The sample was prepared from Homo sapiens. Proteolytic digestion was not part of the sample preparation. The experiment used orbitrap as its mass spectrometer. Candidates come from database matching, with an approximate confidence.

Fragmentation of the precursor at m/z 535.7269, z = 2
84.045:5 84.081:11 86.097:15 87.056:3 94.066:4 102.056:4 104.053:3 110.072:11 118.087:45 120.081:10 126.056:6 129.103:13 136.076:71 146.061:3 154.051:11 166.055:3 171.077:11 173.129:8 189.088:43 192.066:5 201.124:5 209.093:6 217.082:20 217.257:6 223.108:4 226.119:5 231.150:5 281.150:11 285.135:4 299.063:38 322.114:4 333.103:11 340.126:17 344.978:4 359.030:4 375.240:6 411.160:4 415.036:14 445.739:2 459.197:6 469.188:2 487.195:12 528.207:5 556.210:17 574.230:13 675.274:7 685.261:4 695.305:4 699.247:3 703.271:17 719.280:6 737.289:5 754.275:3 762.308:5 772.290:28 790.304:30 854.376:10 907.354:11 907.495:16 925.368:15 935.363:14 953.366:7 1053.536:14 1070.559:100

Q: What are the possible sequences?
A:
1. SESDHFSYV - 0.99

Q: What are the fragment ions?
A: 136.08 = imm. Y | 118.09 = y(1) | 189.09 = a(2) | 790.30 = b(7) | 772.29 = b(7)-18 | 217.08 = b(2) | 703.27 = b(6) | 340.13 = int SDH | 925.37 = a(8) | 935.36 = b(8)-18 | 487.20 = int SDHF | 110.07 = imm. H | 281.15 = y(2) | 120.08 = imm. F | 854.38 = y(7) | 953.37 = b(8) | 675.27 = a(6) | 84.05 = imm. E-18 | 762.31 = a(7) | 102.06 = imm. E | 685.26 = b(6)-18 | 322.11 = int SDH-18 | 285.14 = int HF

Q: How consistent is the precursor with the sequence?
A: Calculation gives m/z 535.7249, hence an error of +3.7 ppm.

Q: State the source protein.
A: Calmin (CLMN, Q96JQ2), residues 921 to 929.

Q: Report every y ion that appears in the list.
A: y1, y2 and y7.